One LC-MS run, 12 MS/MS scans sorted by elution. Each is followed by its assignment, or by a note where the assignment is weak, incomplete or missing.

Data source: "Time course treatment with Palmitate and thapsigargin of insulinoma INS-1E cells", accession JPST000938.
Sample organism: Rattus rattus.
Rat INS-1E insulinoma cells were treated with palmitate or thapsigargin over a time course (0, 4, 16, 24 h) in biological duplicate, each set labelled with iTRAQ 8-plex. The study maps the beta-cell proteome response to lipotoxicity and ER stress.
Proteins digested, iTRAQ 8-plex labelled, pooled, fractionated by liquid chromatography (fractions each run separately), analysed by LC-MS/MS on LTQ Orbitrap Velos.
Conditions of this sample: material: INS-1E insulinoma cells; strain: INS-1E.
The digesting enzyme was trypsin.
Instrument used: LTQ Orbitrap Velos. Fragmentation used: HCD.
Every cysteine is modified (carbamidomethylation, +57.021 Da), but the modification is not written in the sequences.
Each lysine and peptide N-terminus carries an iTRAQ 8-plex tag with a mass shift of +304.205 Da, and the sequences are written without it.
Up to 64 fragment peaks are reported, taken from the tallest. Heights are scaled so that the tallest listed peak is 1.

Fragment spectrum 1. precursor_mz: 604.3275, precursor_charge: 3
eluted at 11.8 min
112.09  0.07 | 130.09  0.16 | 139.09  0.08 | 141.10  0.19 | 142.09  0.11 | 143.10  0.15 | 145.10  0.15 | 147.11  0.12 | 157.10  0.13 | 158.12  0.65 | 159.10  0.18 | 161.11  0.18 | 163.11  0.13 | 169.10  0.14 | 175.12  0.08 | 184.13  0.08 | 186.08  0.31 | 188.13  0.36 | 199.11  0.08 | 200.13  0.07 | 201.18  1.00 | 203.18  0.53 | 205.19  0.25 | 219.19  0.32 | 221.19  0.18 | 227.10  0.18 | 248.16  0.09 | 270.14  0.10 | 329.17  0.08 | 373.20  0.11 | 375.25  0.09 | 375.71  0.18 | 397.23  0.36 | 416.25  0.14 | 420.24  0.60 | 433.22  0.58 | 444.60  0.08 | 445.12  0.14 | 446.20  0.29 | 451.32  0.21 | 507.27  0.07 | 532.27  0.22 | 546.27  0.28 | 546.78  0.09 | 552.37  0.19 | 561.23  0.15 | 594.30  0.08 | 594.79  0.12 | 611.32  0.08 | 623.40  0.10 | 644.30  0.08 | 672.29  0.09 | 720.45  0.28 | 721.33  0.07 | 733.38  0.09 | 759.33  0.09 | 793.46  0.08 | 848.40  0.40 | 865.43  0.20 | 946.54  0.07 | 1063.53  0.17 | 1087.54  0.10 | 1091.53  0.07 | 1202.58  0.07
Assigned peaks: y1 451.32, y2 552.37, y3 623.40, y4 720.45, y6 946.54, b1 420.24, b2 507.27, b3 594.30, b4++ 375.71, b5 865.43, b5++ 433.22, b7 1091.53, b7++ 546.27, b8++ 594.79, y5-H2O++ 416.25, b4-NH3 733.38, b5-NH3 848.40, a7 1063.53, internal PAT 270.14, internal SSRD 446.20, imm(R-NH3) 112.09, b7++ 13C 546.78
Suggested sequence: DSSRDPEPATK
Conf.: very strong, 99%
Error: -4.2 ppm
From protein: ADP-ribosylation factor GTPase-activating protein 3 (Arfgap3, Q4KLN7)
Precursor neutral mass: 1809.961 Da
Stretches of unproven order: P6-E7

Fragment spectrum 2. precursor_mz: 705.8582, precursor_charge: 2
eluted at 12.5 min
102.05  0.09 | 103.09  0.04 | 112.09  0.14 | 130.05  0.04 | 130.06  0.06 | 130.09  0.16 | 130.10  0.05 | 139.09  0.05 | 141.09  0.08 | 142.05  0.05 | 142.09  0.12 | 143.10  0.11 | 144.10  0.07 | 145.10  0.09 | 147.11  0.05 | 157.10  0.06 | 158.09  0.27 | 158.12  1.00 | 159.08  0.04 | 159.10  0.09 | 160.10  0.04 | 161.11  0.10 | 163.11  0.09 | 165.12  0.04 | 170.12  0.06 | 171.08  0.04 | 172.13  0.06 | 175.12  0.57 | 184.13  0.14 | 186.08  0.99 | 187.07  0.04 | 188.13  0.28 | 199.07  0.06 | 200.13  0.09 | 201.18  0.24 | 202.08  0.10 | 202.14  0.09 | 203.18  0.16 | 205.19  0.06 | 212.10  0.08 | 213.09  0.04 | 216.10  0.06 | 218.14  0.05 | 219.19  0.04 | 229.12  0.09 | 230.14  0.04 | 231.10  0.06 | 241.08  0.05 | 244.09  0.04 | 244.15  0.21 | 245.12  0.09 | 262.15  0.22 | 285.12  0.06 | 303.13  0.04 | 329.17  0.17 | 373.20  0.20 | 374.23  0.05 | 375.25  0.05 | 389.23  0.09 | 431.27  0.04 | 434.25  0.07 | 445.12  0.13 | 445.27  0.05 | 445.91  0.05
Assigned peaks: y1 175.12, y2 262.15, y1-NH3 158.09, y2-NH3 245.12, y3-H2O 373.20, y6-H2O++ 329.17, imm(E) 102.05, imm(R-NH3) 112.09
Suggested sequence: SNTENLGESR
Conf.: weak, 60%
Precursor neutral mass: 1409.702 Da

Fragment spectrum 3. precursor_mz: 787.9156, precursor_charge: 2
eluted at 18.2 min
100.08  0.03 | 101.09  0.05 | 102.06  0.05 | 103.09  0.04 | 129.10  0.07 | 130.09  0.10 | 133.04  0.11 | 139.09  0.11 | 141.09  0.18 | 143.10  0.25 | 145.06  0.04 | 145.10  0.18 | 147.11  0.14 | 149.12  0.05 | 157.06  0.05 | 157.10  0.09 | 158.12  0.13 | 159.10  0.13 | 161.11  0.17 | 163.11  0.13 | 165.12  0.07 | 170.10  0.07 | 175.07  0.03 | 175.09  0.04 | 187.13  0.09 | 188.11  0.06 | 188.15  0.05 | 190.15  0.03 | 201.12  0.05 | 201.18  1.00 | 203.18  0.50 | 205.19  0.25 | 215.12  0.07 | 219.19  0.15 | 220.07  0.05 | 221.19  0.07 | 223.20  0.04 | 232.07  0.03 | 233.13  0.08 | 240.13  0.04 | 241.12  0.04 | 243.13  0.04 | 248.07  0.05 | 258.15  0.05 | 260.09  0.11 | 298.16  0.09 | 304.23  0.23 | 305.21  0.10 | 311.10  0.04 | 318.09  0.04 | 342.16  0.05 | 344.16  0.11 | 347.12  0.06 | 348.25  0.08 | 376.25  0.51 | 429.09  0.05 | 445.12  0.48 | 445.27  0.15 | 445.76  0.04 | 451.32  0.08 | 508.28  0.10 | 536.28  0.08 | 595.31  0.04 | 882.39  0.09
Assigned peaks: y1 451.32, b1 376.25, b2 536.28, b6 882.39, a1 348.25, a2 508.28, a3 595.31, imm(E) 102.06, imm(C(cam)) 133.04, whole tag 305.21
Suggested sequence: ACSSGDLEK
Conf.: strong, 90%
Error: -4.1 ppm
From protein: Protein Wnt-4 (Wnt4, Q9QXQ5)
Precursor neutral mass: 1573.817 Da
Stretches of unproven order: S3-D6, L7-E8

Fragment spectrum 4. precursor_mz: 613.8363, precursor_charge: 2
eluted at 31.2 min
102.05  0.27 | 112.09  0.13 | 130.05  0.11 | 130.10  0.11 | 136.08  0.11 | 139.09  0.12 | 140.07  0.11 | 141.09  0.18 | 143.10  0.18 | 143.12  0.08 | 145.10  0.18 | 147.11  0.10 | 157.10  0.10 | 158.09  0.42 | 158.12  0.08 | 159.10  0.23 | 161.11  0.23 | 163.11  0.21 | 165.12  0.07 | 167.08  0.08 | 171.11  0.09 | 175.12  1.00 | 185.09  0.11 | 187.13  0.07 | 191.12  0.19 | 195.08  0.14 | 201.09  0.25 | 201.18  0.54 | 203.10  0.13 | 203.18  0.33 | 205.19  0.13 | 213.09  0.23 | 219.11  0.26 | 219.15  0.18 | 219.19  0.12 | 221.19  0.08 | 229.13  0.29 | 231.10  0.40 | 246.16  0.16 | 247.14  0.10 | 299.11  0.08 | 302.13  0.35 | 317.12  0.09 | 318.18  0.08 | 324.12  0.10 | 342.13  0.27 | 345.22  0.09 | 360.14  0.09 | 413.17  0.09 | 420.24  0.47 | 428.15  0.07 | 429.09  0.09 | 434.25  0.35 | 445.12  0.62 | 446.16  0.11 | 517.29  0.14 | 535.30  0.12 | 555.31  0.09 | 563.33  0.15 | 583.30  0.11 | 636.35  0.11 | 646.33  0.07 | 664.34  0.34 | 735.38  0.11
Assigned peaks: y1 175.12, y2 246.16, y3 345.22, y5 563.33, b1 434.25, b2 535.30, b3 664.34, b4 735.38, y1-NH3 158.09, y2-NH3 229.13, b2-H2O 517.29, b3-H2O 646.33, a3 636.35, internal TEA 302.13, internal AFV 318.18, imm(E) 102.05, imm(R-NH3) 112.09
Suggested sequence: ETEAFVAR
Conf.: very strong, 99%
Error: -2.4 ppm
From protein: Peroxisomal ATPase PEX1 (Pex1, D3ZZB2)
Precursor neutral mass: 1225.658 Da
Stretches of unproven order: none

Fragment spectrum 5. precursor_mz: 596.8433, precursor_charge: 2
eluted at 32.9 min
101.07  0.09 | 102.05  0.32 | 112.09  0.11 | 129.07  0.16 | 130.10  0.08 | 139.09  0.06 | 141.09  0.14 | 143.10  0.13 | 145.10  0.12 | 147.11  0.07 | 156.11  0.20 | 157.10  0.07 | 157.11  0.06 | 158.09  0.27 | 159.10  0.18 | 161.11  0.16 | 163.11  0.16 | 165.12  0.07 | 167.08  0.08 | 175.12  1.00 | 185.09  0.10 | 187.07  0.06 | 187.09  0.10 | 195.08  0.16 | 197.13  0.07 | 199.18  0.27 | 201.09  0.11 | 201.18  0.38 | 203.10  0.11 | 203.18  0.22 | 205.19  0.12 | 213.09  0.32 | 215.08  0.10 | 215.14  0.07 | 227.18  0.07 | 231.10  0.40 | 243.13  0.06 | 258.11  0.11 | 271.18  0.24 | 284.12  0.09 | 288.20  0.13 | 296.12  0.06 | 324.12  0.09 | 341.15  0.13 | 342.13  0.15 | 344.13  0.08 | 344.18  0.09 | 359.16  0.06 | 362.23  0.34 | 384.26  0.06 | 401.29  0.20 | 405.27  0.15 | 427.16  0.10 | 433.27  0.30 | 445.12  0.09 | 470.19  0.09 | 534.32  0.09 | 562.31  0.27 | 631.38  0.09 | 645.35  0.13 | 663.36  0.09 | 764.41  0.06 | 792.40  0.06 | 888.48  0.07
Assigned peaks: y1 175.12, y2 288.20, y3 401.29, y5 631.38, b1 362.23, b2 433.27, b3 562.31, b4 663.36, b5 792.40, y1-H2O 157.11, y1-NH3 158.09, y2-NH3 271.18, y3-NH3 384.26, b4-H2O 645.35, a2 405.27, a3 534.32, a5 764.41, internal TEL 344.18, imm(E) 102.05, imm(R-NH3) 112.09
Suggested sequence: GAETELIR
Conf.: very strong, 99%
Error: -3.8 ppm
Precursor neutral mass: 1191.672 Da
Stretches of unproven order: none

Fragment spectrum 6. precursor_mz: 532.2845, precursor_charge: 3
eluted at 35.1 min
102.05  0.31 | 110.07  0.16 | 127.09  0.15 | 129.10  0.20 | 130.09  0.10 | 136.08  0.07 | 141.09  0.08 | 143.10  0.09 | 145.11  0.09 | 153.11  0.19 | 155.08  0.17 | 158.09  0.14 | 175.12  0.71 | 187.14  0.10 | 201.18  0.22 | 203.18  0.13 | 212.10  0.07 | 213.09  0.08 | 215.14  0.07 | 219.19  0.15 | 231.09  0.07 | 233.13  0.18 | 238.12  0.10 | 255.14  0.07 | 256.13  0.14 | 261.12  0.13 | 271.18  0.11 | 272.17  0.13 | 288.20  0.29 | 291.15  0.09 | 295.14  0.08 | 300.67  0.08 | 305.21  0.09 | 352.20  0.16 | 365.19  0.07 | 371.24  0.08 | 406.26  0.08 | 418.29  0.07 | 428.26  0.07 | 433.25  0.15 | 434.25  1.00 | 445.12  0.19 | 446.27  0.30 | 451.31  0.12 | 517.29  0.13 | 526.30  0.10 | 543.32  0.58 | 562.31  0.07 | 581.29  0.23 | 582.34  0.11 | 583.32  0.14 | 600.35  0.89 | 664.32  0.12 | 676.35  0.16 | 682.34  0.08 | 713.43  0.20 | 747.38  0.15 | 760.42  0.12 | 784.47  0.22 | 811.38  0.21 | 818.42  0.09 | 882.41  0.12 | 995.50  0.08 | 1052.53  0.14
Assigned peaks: y1 175.12, y2 288.20, y4 446.27, y5 543.32, y5++ 272.17, y6 600.35, y7 713.43, y8 784.47, b1 434.25, b2 581.29, b3 682.34, b4 811.38, b5 882.41, b6 995.50, b7 1052.53, y1-NH3 158.09, y2-NH3 271.18, y3-H2O 371.24, y4-H2O 428.26, y6-H2O 582.34, y6-NH3 583.32, b2-CH4SO 517.29, b3-H2O 664.32, b4-CH4SO 747.38, b5-CH4SO 818.42, a1 406.26, internal GP-CO 127.09, internal GP 155.08, internal TI-CO 187.14, internal GPG 212.10, internal TE-H2O 213.09, internal TI 215.14, internal TE 231.09, internal PGT-H2O 238.12, internal PGT 256.13, imm(E) 102.05, whole tag 305.21
Suggested sequence: EM[+15.9949]TEALGPGTIR
Conf.: very strong, 99%
Error: -1.4 ppm
From protein: Major vault protein (Mvp, Q62667)
Precursor neutral mass: 1593.832 Da
Stretches of unproven order: G9-T10

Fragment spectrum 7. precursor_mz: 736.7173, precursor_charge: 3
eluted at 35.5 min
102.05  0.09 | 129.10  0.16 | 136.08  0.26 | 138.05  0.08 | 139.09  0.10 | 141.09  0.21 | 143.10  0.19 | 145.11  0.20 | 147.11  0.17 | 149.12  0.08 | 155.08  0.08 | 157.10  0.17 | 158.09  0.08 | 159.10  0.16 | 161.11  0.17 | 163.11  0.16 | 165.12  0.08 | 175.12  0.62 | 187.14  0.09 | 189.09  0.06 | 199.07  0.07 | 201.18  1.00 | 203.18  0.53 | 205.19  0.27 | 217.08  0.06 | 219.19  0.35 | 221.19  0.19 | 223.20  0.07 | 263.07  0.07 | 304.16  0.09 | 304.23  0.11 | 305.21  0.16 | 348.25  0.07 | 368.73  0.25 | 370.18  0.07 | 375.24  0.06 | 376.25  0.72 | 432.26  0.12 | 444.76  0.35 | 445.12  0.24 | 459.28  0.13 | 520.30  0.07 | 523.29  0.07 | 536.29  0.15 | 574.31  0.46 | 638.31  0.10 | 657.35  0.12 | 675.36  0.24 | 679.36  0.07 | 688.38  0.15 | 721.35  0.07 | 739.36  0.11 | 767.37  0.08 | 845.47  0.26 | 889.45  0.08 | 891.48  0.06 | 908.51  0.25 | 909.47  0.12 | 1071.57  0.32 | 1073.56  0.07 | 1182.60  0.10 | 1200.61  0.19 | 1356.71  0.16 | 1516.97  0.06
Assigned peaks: y1 175.12, y2 304.16, y3++ 368.73, y5 908.51, y6 1071.57, y6++ 536.29, y7 1200.61, y9 1356.71, b1 376.25, b2 523.29, b3 638.31, b4 739.36, b6 909.47, y1-NH3 158.09, y7-H2O 1182.60, b2-CH4SO 459.28, b3-CH4SO 574.31, b4-CH4SO 675.36, b4-H2O 721.35, b6-CH4SO 845.47, a1 348.25, imm(E) 102.05, imm(Y) 136.08, whole tag 305.21
Suggested sequence: AM[+15.9949]DTLGVEYGDKER
Conf.: very strong, 99%
Error: -2.4 ppm
From protein: Guanine nucleotide-binding protein G(o) subunit alpha (Gnao1, P59215)
Precursor neutral mass: 2207.130 Da
Stretches of unproven order: G10-D11

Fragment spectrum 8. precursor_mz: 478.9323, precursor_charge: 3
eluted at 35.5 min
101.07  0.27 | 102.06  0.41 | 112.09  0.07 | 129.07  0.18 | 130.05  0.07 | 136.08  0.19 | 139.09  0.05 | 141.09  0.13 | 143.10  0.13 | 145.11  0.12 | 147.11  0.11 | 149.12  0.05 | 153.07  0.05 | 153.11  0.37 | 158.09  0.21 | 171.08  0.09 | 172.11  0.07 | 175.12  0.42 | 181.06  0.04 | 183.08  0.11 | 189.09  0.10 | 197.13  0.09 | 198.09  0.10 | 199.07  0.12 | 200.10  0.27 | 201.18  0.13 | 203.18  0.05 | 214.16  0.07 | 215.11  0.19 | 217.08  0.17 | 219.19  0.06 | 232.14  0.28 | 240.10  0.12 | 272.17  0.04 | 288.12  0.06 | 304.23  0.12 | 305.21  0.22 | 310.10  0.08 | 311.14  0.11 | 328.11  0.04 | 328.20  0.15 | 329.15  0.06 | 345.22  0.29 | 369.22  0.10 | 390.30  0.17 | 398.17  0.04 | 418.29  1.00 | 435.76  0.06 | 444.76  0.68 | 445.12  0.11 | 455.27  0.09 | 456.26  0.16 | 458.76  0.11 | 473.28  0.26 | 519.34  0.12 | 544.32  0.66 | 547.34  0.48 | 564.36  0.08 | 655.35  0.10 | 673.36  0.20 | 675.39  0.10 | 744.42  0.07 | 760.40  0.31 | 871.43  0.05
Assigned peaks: y1 175.12, y2 232.14, y3 345.22, y4 473.28, y5 544.32, y6 673.36, y7 760.40, b1 418.29, b2 547.34, b3 675.39, y1-NH3 158.09, y2-NH3 215.11, y3-NH3 328.20, y4-H2O 455.27, y4-NH3 456.26, y6-H2O 655.35, y8-NH3 871.43, b4-H2O 744.42, a1 390.30, a2 519.34, internal AQ-CO 172.11, internal SE-CO 189.09, internal SE-H2O 199.07, internal AQ 200.10, internal SE 217.08, internal SEA 288.12, internal EAQ-H2O 311.14, internal EAQ 329.15, imm(Q) 101.07, imm(E) 102.06, imm(R-NH3) 112.09, whole tag 305.21
Suggested sequence: LEQSEAQLGR
Conf.: very strong, 99%
Error: -2.1 ppm
From protein: COP9 signalosome complex subunit 5 (Cops5, F7EUU4)
Precursor neutral mass: 1433.775 Da
Stretches of unproven order: none

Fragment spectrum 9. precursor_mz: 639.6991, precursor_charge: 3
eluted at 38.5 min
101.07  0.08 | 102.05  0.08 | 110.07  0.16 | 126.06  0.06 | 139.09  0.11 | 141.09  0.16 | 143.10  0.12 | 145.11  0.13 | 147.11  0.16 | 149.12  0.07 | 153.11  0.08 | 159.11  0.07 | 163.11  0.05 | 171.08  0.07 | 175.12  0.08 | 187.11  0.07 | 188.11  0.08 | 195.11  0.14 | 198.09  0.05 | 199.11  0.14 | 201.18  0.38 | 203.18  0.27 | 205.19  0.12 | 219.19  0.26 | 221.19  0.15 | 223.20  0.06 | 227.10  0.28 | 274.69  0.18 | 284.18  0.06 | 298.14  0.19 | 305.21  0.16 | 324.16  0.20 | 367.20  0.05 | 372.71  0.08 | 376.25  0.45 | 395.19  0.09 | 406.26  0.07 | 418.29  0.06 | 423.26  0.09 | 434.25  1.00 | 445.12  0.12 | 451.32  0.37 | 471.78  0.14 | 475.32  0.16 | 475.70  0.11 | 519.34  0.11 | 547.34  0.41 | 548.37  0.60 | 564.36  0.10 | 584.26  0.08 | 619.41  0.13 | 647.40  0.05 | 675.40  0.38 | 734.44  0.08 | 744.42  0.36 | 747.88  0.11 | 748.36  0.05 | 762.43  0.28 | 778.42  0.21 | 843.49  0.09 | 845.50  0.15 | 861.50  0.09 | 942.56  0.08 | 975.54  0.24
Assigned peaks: y1 451.32, y2 548.37, y2++ 274.69, y3 619.41, y5 845.50, y5++ 423.26, y6 942.56, y6++ 471.78, b1 434.25, b2 547.34, b3 675.40, b4 762.43, b5 861.50, b6 975.54, b4-H2O 744.42, b5-H2O 843.49, a1 406.26, a2 519.34, a3 647.40, a4 734.44, internal SV-CO 159.11, internal SV 187.11, internal PP 195.11, internal PE-CO 199.11, internal PE 227.10, internal PEA 298.14, internal PPE 324.16, internal PPEA 395.19, imm(Q) 101.07, imm(E) 102.05, whole tag 305.21
Suggested sequence: ELQSVNPPEAPK
Conf.: very strong, 99%
Error: -3.8 ppm
From protein: G-patch domain and KOW motifs-containing protein (Gpkow, G3V8Z3)
Precursor neutral mass: 1916.075 Da
Stretches of unproven order: P8-E9

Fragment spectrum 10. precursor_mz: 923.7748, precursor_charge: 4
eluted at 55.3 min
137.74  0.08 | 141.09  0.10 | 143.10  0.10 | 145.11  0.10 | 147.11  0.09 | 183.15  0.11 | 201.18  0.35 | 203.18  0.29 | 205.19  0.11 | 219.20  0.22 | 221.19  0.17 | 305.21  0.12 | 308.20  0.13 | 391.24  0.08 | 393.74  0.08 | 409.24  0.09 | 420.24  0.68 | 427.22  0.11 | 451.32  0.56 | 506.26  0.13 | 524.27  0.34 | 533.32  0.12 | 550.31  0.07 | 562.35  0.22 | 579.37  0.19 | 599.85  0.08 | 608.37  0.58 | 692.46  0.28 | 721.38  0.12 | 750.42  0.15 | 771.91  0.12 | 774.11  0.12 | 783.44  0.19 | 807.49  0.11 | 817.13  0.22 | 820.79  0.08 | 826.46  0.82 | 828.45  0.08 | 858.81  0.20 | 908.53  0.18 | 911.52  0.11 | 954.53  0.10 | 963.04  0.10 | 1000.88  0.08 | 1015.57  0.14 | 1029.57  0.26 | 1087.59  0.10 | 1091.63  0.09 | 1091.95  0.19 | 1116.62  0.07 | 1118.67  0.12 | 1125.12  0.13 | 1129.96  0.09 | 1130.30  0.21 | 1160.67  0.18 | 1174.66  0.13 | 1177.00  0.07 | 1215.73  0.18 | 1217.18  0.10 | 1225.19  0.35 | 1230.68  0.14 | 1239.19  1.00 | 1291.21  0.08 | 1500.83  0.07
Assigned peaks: y1 451.32, y2 579.37, y3 692.46, y4 807.49, y5 908.53, y7 1118.67, y8 1215.73, y8++ 608.37, y26+++ 1091.63, b1 420.24, b2 533.32, b4++ 393.74, b7++ 550.31, b10++ 721.38, b11++ 771.91, b12++ 828.45, b14++ 963.04, b17++ 1125.12, b17+++ 750.42, b18++ 1174.66, b18+++ 783.44, b19++ 1239.19, b19+++ 826.46, b20+++ 858.81, b24++ 1500.83, b24+++ 1000.88, y2-NH3 562.35, b14-NH3++ 954.53, b17-NH3++ 1116.62, b19-NH3++ 1230.68, internal PPL 308.20, internal PPLT 409.24, internal PLTD 427.22, internal PPLTD 524.27, whole tag 305.21, y26+++ 13C 1091.95
Suggested sequence: DLPRPSEVNETILRPLNVEPPLTDLQK
Conf.: very strong, 99%
Error: -1.9 ppm
From protein: Cell division cycle 5-like protein (Cdc5l, O08837)
Precursor neutral mass: 3691.070 Da
Stretches of unproven order: P3-R4, P5-E7, V8-E10, L13-R14, P15-N17, P21-L22

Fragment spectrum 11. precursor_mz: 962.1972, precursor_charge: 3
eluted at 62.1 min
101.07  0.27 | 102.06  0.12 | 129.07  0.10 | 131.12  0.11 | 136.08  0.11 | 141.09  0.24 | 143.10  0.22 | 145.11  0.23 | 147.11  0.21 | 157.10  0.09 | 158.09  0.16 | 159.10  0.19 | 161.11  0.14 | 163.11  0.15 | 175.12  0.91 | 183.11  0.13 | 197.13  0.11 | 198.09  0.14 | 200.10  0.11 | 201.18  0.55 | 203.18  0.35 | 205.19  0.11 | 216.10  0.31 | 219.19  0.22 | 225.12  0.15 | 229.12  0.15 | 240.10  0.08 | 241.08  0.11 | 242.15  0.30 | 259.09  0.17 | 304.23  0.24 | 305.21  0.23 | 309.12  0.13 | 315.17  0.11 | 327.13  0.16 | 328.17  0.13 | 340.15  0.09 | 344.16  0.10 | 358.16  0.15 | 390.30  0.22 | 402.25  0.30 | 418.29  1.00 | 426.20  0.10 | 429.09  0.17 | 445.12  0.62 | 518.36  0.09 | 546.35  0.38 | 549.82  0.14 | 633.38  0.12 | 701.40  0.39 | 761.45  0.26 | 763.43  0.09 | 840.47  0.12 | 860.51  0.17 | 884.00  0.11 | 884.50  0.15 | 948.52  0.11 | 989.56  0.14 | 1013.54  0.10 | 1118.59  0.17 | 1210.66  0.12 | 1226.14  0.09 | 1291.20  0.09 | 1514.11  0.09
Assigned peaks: y1 175.12, y3 402.25, y6 701.40, y9++ 549.82, y13++ 763.43, y15++ 884.00, y16++ 948.52, b1 418.29, b2 546.35, b3 633.38, b4 761.45, b5 860.51, b6 989.56, b7 1118.59, y1-NH3 158.09, y7-NH3 840.47, y10-NH3 1210.66, a1 390.30, a2 518.36, internal SQV 315.17, internal QAQ 328.17, internal VEE-H2O 340.15, internal QSQ 344.16, internal VEE 358.16, imm(Q) 101.07, imm(E) 102.06, whole tag 305.21, y15++ 13C 884.50
Suggested sequence: LQSQVEELQAQVEQLRGLEQVR
Conf.: very strong, 99%
Error: -0.8 ppm
From protein: Similar to paraneoplastic antigen (Predicted) (Cdr2l, A6HKM0)
Precursor neutral mass: 2883.570 Da
Stretches of unproven order: L8-Q9, A10-E13, Q14-R16, G17-E19, Q20-V21

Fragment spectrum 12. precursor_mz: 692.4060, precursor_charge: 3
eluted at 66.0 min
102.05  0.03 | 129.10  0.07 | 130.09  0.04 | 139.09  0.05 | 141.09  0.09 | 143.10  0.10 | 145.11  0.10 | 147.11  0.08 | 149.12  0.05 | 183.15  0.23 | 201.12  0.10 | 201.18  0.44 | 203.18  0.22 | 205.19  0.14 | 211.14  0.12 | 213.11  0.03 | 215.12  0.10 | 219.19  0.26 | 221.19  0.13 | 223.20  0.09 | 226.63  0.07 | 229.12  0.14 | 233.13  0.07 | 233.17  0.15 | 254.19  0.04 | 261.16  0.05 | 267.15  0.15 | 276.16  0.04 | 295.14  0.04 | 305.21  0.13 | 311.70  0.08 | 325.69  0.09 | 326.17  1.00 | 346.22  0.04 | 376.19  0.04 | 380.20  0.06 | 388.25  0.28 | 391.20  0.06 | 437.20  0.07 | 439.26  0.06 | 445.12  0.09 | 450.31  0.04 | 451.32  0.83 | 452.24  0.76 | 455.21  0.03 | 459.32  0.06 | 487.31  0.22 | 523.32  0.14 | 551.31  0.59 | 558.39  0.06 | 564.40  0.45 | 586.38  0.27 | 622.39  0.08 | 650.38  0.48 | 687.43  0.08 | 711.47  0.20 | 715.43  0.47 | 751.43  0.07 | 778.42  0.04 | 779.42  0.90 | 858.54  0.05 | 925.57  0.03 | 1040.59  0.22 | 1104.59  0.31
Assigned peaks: y1 451.32, y2 564.40, y3 711.47, y4 858.54, b1 452.24, b2 551.31, b3 650.38, b4 779.42, b7 1104.59, b2-CH4SO 487.31, b3-CH4SO 586.38, b4-CH4SO 715.43, b6-CH4SO 925.57, b7-CH4SO 1040.59, a2 523.32, a3 622.39, a4 751.43, internal PL-CO 183.15, internal VE-CO 201.12, internal PL 211.14, internal VE 229.12, internal LF-CO 233.17, internal LF 261.16, internal FF-CO 267.15, internal FF 295.14, internal VEP 326.17, internal DLF 376.19, internal VEPL 439.26, internal EPLD 455.21, imm(E) 102.05, whole tag 305.21
Suggested sequence: M[+15.9949]VVEPLDLFFLK
Conf.: very strong, 99%
Error: -1.7 ppm
Precursor neutral mass: 2074.196 Da
Stretches of unproven order: P5-D7